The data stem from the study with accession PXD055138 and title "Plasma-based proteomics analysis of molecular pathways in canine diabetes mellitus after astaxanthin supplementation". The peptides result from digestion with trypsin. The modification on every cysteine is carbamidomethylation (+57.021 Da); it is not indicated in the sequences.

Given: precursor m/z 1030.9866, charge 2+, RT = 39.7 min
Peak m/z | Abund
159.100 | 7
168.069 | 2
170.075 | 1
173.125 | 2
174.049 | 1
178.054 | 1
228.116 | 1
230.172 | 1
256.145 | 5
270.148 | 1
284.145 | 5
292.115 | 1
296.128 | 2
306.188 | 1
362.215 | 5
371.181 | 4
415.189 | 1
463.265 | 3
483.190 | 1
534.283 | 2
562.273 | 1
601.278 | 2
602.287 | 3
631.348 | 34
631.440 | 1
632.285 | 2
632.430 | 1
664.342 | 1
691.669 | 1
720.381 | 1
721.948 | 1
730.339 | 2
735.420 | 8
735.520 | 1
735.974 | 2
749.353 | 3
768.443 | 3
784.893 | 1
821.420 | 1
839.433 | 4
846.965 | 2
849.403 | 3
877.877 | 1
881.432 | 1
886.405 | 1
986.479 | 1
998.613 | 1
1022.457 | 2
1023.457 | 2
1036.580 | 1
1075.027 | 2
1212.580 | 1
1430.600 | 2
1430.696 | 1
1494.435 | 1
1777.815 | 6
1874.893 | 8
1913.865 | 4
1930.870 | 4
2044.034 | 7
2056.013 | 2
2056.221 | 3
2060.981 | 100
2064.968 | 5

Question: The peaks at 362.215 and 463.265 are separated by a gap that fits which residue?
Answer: That is a gap of 101.050, so it matches threonine (T) (residue mass 101.048).

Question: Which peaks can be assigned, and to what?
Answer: 362.215 (y3 +NTK) | 463.265 (y4 +T) | 534.283 (y5 +A) | 631.348 (y6 +P) | 839.433 (y8 +AH) | 1212.580 (y11 +CNV) | 1777.815 (y16) | 1874.893 (y17 +P) | 284.145 (b2 +WP) | 371.181 (b3 +S) | 601.278 (b5 +ET) | 849.403 (b7 +FT) | 1430.600 (b12) | 821.420 (y8-H2O) | 730.339 (b6-H2O) | 159.100 (a1) | 256.145 (a2) | 1022.457 (parent-NH3++) | 2060.981 (parent) | 270.148 (int(PAT)) | 415.189 (int(PSET))

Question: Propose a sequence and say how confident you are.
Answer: WPSETFTCNVAHPATNTK, near certain

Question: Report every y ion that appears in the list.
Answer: y3, y4, y5, y6, y8, y11, y16 and y17.

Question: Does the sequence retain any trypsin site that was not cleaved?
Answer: No missed sites.